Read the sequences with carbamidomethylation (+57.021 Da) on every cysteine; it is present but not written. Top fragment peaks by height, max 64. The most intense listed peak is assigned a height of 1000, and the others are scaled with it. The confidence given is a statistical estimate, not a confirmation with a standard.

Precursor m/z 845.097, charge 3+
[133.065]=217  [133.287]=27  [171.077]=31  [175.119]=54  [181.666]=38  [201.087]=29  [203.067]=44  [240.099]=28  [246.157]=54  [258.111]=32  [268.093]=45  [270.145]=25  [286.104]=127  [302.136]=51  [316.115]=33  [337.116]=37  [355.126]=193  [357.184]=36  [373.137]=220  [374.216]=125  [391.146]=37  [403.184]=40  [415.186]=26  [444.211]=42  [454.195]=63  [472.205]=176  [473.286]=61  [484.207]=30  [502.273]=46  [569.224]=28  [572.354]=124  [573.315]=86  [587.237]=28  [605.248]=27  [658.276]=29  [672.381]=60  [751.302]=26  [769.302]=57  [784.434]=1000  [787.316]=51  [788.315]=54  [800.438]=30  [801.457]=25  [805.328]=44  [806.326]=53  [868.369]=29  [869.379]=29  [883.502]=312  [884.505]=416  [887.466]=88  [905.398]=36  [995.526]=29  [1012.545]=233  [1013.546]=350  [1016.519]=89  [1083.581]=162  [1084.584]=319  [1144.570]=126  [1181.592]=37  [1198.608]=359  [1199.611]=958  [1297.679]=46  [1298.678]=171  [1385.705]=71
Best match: VIAGHDPRDSTSVDAEVPDVVGAAR
Conf.: 90%
Other contenders: none close
Modified residues: none
Theoretical neutral mass: 2532.2568 Da
Intensity explained: 39%
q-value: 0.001
Protein: Glutamyl-tRNA(Gln) amidotransferase subunit A (gatA, P9WQA1)
Position in protein: 231-255
Measured neutral mass: 2532.269 Da
Termini: one end was not made by the enzyme
Residues whose order the peaks leave open: V1-S12, P18-D19, G22-A23
Fragment matches: 175.119 [y1] | 246.157 [y2] | 374.216 [y4] | 473.286 [y5] | 572.354 [y6] | 784.434 [y8] | 883.502 [y9] | 1012.545 [y10] | 1083.581 [y11] | 1198.608 [y12] | 1297.679 [y13] | 1144.570 [b23²⁺] | 995.526 [y10-NH3] | 1181.592 [y12-NH3] | 302.136 [int(SVD)] | 316.115 [int(DAE)] | 391.146 [int(DSTS)] | 403.184 [int(TSVD)] | 415.186 [int(VDAE)]

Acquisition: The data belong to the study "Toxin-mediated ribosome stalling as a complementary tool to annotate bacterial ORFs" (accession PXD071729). Biological source: Mycobacterium tuberculosis H37Rv. Protein digestion was performed with trypsin. The mass spectrometer was Orbitrap Eclipse.